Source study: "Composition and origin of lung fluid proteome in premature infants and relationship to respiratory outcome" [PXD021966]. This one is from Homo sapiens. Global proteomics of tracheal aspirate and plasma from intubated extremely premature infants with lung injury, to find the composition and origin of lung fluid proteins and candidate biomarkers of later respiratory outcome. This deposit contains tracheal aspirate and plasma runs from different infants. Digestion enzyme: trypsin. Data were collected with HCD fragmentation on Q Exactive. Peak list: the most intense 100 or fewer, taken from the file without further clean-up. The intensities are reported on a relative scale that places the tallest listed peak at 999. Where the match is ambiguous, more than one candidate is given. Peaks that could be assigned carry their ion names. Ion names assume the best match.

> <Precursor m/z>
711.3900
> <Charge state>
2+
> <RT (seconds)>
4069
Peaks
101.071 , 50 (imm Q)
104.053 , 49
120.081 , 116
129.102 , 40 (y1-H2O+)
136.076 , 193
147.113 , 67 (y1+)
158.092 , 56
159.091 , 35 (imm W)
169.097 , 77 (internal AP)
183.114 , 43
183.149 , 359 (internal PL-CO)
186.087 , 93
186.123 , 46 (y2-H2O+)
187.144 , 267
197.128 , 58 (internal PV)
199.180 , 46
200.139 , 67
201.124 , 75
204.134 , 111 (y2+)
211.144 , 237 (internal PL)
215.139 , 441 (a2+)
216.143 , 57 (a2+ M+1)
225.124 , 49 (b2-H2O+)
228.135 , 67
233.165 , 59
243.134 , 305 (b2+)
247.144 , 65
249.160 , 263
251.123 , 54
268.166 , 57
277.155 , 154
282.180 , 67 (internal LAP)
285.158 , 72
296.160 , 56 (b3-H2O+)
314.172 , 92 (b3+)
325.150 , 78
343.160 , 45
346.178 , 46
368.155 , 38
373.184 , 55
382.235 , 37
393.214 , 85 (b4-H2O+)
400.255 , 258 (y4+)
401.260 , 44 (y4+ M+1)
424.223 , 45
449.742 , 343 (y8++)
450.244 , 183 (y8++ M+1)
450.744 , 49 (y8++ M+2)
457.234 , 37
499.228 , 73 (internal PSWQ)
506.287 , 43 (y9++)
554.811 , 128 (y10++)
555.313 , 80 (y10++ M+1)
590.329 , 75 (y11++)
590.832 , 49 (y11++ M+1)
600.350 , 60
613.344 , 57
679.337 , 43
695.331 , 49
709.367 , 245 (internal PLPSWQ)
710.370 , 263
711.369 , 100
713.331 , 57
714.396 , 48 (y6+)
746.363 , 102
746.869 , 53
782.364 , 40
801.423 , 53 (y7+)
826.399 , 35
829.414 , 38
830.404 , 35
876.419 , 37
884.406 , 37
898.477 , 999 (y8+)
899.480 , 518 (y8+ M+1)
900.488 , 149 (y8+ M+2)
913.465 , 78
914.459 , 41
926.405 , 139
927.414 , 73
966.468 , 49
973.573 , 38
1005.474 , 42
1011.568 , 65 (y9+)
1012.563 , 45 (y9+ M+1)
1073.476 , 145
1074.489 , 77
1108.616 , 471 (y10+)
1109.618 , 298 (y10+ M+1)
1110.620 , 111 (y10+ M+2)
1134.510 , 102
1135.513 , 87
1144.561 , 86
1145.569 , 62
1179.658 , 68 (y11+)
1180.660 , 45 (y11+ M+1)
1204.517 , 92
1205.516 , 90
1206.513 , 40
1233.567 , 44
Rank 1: ELAPLPSWQPVGK (very high)
Formula: C67H104N16O18
Calculated mass: 1420.7715 Da
Intensity explained: 60%
Backbone bonds with an ion: 9 of 12
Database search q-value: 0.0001
Protein: Intercellular adhesion molecule 1 (ICAM1, P05362)
Position in protein: 117-129
Specificity: one end was not made by the enzyme